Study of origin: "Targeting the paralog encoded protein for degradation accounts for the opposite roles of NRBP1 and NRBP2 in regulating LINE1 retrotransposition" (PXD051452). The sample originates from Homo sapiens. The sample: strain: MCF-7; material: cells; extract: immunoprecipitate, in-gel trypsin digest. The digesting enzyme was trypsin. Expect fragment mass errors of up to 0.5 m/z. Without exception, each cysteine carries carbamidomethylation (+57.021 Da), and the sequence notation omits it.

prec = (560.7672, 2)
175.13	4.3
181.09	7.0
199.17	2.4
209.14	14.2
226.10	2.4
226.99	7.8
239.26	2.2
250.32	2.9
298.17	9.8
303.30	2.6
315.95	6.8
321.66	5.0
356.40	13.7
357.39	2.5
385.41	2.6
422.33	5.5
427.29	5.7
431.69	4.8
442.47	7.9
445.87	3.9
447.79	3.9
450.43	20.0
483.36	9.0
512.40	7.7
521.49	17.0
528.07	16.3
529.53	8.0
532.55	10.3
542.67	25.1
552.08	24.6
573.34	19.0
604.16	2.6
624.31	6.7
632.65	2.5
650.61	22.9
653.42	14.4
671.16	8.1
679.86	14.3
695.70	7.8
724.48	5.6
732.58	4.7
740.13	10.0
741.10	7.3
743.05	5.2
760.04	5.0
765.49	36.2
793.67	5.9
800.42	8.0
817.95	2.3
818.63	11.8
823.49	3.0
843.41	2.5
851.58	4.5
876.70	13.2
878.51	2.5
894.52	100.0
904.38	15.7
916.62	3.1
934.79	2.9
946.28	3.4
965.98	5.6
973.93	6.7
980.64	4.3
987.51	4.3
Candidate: (ac)-LAEDEAFQR (0.85); something else (0.15)
Mods: acetylation on the N-terminus
Mass error: +0.2 ppm
Backbone bonds with an ion: 7 of 8
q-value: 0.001
Protein: Plectin (PLEC, Q15149)
Position in protein: 2006-2014
Fragment assignments: 199.17 a(2), 209.14 b(2)-H2O, 303.30 y(2), 356.40 b(3), 357.39 b(3) isotope, 450.43 y(3), 483.36 y(8)++, 521.49 y(4), 552.08 prec-H2O++, 650.61 y(5), 653.42 b(6)-H2O, 765.49 y(6), 800.42 b(7)-H2O, 818.63 b(7), 894.52 y(7)